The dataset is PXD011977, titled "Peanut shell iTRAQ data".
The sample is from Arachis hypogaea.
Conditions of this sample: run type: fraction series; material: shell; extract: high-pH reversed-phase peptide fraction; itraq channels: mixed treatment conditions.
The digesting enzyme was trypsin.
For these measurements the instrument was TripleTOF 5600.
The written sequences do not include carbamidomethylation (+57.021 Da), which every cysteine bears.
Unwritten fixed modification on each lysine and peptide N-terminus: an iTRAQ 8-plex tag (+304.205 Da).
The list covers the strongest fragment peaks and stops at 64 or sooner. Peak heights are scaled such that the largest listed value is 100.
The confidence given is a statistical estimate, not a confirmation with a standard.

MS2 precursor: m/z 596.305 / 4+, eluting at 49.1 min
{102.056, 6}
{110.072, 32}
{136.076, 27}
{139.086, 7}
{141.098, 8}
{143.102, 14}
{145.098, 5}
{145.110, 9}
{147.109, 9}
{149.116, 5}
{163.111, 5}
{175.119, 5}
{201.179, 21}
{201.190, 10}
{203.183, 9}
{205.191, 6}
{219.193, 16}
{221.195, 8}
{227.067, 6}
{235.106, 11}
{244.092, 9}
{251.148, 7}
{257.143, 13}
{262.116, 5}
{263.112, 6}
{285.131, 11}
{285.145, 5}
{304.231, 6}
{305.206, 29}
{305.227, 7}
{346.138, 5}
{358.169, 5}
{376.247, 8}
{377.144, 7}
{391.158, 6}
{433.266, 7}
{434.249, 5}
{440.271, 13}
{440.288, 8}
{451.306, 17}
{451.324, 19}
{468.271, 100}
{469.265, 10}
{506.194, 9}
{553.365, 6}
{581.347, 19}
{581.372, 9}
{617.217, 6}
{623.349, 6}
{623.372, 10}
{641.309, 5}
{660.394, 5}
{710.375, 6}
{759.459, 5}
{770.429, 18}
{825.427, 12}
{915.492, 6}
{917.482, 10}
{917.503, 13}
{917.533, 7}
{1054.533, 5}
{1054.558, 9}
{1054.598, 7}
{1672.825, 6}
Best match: YLEDFNEIHFFGDK
P(correct): 99%
Runners-up: none
PTMs: only the fixed ones | Theoretical neutral mass: 2381.2153 Da | Bonds covered: 8 of 13
Annotated peaks:
ion	m/z
imm. E	102.056
imm. H	110.072
imm. Y	136.076
internal-DFN	377.144
internal-FNE	391.158
a1	440.288
y1	451.324
b1	468.271
a2	553.365
y3	623.372
y4	770.429
b4	825.427
y5	917.503
y6	1054.558
y11	1672.825